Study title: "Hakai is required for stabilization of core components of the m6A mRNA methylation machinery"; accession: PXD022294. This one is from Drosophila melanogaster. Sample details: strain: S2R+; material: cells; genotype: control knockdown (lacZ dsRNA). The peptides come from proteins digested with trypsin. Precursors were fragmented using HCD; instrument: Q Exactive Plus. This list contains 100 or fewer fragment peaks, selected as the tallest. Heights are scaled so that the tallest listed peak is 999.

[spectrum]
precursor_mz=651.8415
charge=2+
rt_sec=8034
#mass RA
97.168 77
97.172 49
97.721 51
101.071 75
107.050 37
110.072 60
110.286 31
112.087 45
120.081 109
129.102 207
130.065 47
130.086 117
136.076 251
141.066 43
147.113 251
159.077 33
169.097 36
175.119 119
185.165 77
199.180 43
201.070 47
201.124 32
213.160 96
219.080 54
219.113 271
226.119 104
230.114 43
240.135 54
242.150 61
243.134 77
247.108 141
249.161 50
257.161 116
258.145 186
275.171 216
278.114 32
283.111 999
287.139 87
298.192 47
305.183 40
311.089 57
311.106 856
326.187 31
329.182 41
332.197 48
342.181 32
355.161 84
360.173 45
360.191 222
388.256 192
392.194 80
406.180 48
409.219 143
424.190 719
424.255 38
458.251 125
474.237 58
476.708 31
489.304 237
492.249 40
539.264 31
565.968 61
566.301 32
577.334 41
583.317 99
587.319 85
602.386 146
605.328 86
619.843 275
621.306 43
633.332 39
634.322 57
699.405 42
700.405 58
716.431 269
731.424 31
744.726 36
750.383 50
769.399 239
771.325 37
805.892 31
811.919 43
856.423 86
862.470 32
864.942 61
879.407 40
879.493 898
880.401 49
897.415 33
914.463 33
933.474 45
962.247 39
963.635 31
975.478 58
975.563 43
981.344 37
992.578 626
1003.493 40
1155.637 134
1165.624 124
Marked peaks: {"y1+ +K": 147.113, "y2+ +Q": 275.171, "y3+ +L": 388.256, "y4+ +T": 489.304, "y5+ +L": 602.386, "y6+ +N": 716.431, "y7+ +Y": 879.493, "y8+ +L": 992.578, "y9+ +Y": 1155.637, "b2+ +M(+15.99)Y": 311.106, "b3+ +L": 424.190, "y1-H2O+": 129.102, "y1-NH3+": 130.086, "y2-H2O+": 257.161, "y2-NH3+": 258.145, "y6-NH3+": 699.405, "y7-NH3+": 862.470, "b2-CH4SO+": 247.108, "b3-CH4SO+": 360.191, "b3-H2O+": 406.180, "b6-CH4SO+": 750.383, "b7-H2O+": 897.415, "a2+": 283.111, "p-CH4SO++": 619.843, "internal LQ": 242.150, "internal YN": 278.114, "internal NLT": 329.182, "internal YNLT": 492.249, "imm. Q": 101.071, "imm. Y": 136.076}
Sequence: M(+15.99)YLYNLTLQK (high, 99%)
Molecular formula: C60H95N13O17S
Theoretical neutral mass: 1301.6690 Da
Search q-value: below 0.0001
Protein: Splicing factor 3B subunit 3 (Sf3b3, Q9W0M7)
Protein positions: 1-10
Organism: Drosophila melanogaster